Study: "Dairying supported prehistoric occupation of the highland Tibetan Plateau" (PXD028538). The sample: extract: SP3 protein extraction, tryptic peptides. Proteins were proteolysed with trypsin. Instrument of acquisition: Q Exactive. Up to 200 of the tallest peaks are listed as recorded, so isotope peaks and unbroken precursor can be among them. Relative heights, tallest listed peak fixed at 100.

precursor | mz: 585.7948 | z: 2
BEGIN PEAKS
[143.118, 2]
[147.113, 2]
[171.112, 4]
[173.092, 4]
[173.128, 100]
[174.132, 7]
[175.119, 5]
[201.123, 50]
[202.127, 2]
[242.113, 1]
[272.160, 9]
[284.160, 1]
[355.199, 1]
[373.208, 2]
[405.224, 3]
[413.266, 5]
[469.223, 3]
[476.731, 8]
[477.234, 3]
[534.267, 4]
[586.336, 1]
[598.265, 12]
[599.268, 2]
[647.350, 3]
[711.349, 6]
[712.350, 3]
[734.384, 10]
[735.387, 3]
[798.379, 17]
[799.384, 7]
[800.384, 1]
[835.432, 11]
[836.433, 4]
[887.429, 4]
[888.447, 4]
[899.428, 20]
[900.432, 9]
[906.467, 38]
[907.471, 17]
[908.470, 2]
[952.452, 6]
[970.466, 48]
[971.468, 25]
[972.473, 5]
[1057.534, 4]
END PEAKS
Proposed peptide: TVATSLEM(ox)FR
Reliability: firm
Modified residues: oxidation on M8 | Formula: C50H83N13O17S | Precursor error: -0.0 ppm | Cleavages seen: 7 of 9 | Precursor neutral mass: 1169.575 Da
Identified fragments: 143.118 = internal VA-CO, 171.112 = internal VA, 173.092 = internal AT, 173.128 = a2, 174.132 = a2 isotope, 175.119 = y1, 201.123 = b2, 202.127 = b2 isotope, 272.160 = b3, 355.199 = b4-H2O, 373.208 = b4, 405.224 = y3-CH4SO, 469.223 = y3, 476.731 = y8-H2O++, 477.234 = y8-H2O++ isotope, 534.267 = y4-CH4SO, 598.265 = y4, 599.268 = y4 isotope, 647.350 = y5-CH4SO, 711.349 = y5, 712.350 = y5 isotope, 734.384 = y6-CH4SO, 735.387 = y6-CH4SO isotope, 798.379 = y6, 799.384 = y6 isotope, 800.384 = y6 2nd isotope, 835.432 = y7-CH4SO, 836.433 = y7-CH4SO isotope, 899.428 = y7, 900.432 = y7 isotope, 906.467 = y8-CH4SO, 907.471 = y8-CH4SO isotope, 908.470 = y8-CH4SO 2nd isotope, 952.452 = y8-H2O, 970.466 = y8, 971.468 = y8 isotope, 972.473 = y8 2nd isotope